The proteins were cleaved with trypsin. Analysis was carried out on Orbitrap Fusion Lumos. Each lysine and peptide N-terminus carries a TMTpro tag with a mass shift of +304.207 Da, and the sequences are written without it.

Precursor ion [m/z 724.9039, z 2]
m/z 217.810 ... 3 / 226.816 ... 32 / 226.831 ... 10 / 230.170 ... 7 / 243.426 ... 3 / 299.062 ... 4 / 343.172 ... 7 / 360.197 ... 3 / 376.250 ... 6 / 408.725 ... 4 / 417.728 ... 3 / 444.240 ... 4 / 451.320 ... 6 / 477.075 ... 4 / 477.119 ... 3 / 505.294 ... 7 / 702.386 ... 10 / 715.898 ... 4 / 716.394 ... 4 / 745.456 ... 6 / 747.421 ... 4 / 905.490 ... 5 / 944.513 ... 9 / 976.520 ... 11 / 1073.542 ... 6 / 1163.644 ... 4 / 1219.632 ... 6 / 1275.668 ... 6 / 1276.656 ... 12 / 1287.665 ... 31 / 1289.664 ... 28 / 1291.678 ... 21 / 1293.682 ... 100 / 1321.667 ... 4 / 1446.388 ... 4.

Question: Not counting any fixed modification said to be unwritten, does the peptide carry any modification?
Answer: Negative.

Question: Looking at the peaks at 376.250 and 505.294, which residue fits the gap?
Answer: The distance between the peaks is 129.044, which fits the residue mass of glutamate (E), 129.043.

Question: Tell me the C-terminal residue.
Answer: R = arginine.

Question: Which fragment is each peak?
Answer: y3 = 360.197, y7 = 702.386, y9 = 944.513, y10 = 1073.542, b1 = 376.250, b2 = 505.294, b4 = 747.421, b6 = 905.490, b7 = 976.520, y3-NH3 = 343.172, parent-H2O++ = 715.898, parent-NH3++ = 716.394

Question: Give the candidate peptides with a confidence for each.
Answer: AELESAALNAR, probability 99%

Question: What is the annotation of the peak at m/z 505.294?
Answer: m/z 505.294 is identified as b2, representing the first 2 residues (AE), charge 1+.